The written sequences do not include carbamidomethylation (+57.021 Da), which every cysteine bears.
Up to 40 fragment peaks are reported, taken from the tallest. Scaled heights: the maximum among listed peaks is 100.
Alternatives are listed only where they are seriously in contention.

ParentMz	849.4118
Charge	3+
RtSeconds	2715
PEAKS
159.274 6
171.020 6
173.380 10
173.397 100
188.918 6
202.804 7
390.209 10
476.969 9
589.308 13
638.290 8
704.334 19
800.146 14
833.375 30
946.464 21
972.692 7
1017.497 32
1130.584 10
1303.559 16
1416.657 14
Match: FAAYGQPYFEELIALEDAQSQR - 90%
Molecular formula: C116H168N28O37 | Calculated monoisotopic mass: 2545.2125 Da | Mass error: +0.4 ppm | Intensity explained: 51% | Cleavages seen: 9 of 21 | Measured neutral mass: 2545.214 Da | Cleavage: one end was not made by the enzyme
Peak identities: y3 (390.209); y5 (589.308); y6 (704.334); y7 (833.375); y8 (946.464); y9 (1017.497); y10 (1130.584); b6 (638.290); b11 (1303.559); b12 (1416.657)

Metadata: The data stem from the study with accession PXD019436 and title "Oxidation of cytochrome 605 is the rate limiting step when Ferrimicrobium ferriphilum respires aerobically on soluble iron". Origin (species): Ferrimicrobium acidiphilum DSM 19497. Conditions of this sample: run type: fraction series; strain: DSM 19497; material: cells; fraction: basic reverse phase fraction 11. Protein digestion was performed with trypsin. Tandem mass spectra were obtained on Orbitrap Fusion by means of HCD fragmentation.